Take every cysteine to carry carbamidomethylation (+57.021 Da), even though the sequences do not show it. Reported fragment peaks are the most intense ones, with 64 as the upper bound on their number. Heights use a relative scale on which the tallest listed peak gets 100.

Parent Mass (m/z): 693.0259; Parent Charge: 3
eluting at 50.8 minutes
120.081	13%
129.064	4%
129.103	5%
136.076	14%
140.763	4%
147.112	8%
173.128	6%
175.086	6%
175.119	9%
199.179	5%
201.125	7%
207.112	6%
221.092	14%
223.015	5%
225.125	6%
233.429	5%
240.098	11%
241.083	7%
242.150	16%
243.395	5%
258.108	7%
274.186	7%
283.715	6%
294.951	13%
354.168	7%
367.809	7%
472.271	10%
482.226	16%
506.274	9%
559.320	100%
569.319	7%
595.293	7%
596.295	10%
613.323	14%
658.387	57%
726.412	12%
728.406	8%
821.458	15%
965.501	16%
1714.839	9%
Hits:
1. EELQLLQEQGSYVGEVVR picked at isotope +1 [0.90]
Modifications: none
Monoisotopic mass: 2075.0535 Da
Matched intensity: 65%
Precursor neutral mass: 2076.056 Da (M+1 peak)
Annotated peaks:
| m/z | ion |
|---|---|
| 136.076 | immonium Y |
| 175.119 | y1 |
| 240.098 | int QE-H2O |
| 241.083 | b2-H2O |
| 242.150 | int LQ |
| 258.108 | int QE |
| 274.186 | y2 |
| 354.168 | b3-H2O |
| 482.226 | b4-H2O |
| 559.320 | y5 |
| 596.295 | b5-NH3 |
| 613.323 | b5 |
| 658.387 | y6 |
| 726.412 | b6 |
| 821.458 | y7 |
| 965.501 | y9 |

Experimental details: Species of origin: Homo sapiens. Digestion of the proteins employed trypsin. The fragmentation method was HCD.